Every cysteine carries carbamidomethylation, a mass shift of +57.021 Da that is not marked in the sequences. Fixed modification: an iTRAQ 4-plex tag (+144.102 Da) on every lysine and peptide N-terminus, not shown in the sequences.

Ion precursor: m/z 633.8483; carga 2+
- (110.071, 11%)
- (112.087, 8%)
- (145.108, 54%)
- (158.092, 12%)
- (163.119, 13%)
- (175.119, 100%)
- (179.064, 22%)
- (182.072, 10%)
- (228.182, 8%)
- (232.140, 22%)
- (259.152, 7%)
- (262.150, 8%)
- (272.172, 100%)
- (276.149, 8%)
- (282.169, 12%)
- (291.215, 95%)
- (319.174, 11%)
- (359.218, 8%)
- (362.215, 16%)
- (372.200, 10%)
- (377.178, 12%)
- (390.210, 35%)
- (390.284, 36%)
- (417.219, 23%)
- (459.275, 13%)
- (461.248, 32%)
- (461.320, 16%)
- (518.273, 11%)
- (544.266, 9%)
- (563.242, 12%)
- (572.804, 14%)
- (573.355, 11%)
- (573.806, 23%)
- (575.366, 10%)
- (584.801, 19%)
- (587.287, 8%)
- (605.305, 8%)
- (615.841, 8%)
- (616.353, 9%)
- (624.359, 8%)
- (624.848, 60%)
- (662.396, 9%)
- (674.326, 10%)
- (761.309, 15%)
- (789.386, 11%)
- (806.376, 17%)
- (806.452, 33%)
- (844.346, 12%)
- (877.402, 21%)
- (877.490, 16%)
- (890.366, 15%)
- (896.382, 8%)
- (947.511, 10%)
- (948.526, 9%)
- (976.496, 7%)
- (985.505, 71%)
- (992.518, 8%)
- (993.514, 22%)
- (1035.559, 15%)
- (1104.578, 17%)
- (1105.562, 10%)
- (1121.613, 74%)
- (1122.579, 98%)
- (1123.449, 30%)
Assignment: SSAAGSSNAVK
Chance of being right: 0.99
Runners-up: none close
Modifications: only the fixed ones
Elemental formula: C46[13C]6H91N15[15N]2O19
Monoisotopic mass: 1265.6819 Da
Mass error: +0.1 ppm
Share of listed intensity explained: 39%
Cleavages seen: 10 of 10
Protein: Rab-like protein 3 (Rabl3, Q9D4V7)
Protein's organism: Mus musculus
Measured neutral mass: 1265.682 Da
Order not shown by the fragments: none
Matched peaks: [(291.215, "y1+"), (624.848, "precursor-H2O++"), (145.108, "tag ion"), (390.284, "y2+"), (390.210, "b3+"), (806.452, "y7+"), (461.248, "b4+"), (232.140, "b1+"), (877.402, "b9+"), (806.376, "b8+"), (461.320, "y3+"), (362.215, "a3+"), (877.490, "y8+"), (1035.559, "y10+"), (518.273, "b5+"), (319.174, "b2+"), (674.326, "b7-H2O+"), (575.366, "y4+"), (372.200, "b3-H2O+"), (662.396, "y5+"), (948.526, "y9+"), (605.305, "b6+"), (587.287, "b6-H2O+"), (976.496, "b10+")]

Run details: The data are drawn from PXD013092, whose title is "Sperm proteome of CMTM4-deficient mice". Origin (species): Mus musculus. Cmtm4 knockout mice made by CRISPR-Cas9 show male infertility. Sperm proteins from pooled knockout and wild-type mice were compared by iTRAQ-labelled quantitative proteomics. Sample details: material: sperm; itraq mix: Cmtm4 knockout and wild type. Cleaved with trypsin. Which instrument? Q Exactive.